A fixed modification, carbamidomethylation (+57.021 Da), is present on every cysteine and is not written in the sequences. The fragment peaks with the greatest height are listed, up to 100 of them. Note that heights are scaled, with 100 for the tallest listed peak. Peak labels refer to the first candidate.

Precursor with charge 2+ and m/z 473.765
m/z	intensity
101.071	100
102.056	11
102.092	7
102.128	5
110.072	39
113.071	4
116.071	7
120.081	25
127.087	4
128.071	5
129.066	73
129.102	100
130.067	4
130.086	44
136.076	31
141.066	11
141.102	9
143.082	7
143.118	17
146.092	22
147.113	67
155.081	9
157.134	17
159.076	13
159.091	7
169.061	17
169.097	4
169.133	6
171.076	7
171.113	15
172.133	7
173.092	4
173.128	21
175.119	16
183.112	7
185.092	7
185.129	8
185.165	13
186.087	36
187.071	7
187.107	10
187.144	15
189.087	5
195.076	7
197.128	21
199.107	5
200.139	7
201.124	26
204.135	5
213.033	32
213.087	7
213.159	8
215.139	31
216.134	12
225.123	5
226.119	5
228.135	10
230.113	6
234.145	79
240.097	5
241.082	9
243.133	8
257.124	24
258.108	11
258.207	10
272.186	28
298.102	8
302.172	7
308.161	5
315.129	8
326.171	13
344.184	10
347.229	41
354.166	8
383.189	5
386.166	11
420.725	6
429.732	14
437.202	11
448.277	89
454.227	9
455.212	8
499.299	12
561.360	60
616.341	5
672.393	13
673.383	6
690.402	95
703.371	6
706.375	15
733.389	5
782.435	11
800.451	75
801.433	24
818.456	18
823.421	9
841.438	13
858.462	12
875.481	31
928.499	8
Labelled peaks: a2 = 101.071 | y1-H2O = 129.102 | y6 = 690.402 | y4 = 448.277 | y2 = 234.145 | y7-H2O = 800.451 | b2 = 129.066 | y1 = 147.113 | y5 = 561.360 | y1-NH3 = 130.086 | y3 = 347.229 | internal-GQ = 186.087 | y8 = 875.481 | internal-IT = 215.139 | internal-LS = 201.124 | y7-NH3 = 801.433 | b3 = 257.124 | internal-IT-H2O = 197.128 | internal-LS-CO = 173.128 | y7 = 818.456 | internal-IT-CO = 187.144 | y8-NH3 2+ = 429.732 | internal-EIT-H2O = 326.171 | y6-H2O = 672.393 | y2-H2O = 216.134 | y8-NH3 = 858.462 | imm. E = 102.056 | b4 = 386.166 | internal-QE = 258.108 | internal-EIT = 344.184 | internal-GQE = 315.129 | internal-EI = 243.133 | internal-TLS = 302.172 | internal-LS-H2O = 183.112 | y6-NH3 = 673.383 | internal-QE-CO = 230.113 | internal-EI-H2O = 225.123 | b3-NH3 = 240.097
Ranking: {"AGQEITLSK": "99%"}
Modifications: none; Monoisotopic mass: 945.5131 Da; Bond coverage: 8 of 8; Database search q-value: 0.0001; Order not fixed by the main ion series: none

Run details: Sample from Danio rerio. Experimental condition: material: larval heads. The sample was digested using trypsin. Acquisition instrument: Q Exactive. Fragments with a clear isotope pattern were recalculated as singly charged ions.